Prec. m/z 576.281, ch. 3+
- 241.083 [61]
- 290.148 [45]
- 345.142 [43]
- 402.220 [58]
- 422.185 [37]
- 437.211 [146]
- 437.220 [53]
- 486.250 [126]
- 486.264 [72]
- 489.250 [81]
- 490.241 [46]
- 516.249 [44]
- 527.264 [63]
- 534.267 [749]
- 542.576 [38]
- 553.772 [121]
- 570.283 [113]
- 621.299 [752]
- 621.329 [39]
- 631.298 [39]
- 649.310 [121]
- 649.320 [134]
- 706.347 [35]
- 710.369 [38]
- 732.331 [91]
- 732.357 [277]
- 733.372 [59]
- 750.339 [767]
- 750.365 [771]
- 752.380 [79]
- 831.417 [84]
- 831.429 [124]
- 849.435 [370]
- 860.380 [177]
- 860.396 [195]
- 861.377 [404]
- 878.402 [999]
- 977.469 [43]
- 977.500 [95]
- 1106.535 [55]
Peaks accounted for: y2 (290.148), y3 (437.211), y4 (534.267), y5 (621.299), y6 (750.339), y7 (878.402), y8 (977.469), b4 (486.250), b5 (649.320), b6 (750.365), b7 (849.435), b8 (977.500), b8^2+ (489.250), b9 (1106.535), b9^2+ (553.772), y6-H2O (732.331), y7-H2O (860.396), y7-NH3 (861.377), b6-H2O (732.357), b7-H2O (831.429), parent-H2O^3+ (570.283), QES internal (345.142)
Candidate: KIEDYTVQESPFDR
Conf.: 0.99
PTMs: none; Matched intensity: 85%; Cleavages seen: 9 of 13; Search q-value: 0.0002; Measured neutral mass: 1725.821 Da

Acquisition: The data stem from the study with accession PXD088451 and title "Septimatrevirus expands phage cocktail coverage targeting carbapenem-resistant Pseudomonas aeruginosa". Peptides were produced with trypsin as the protease. Instrument | timsTOF HT.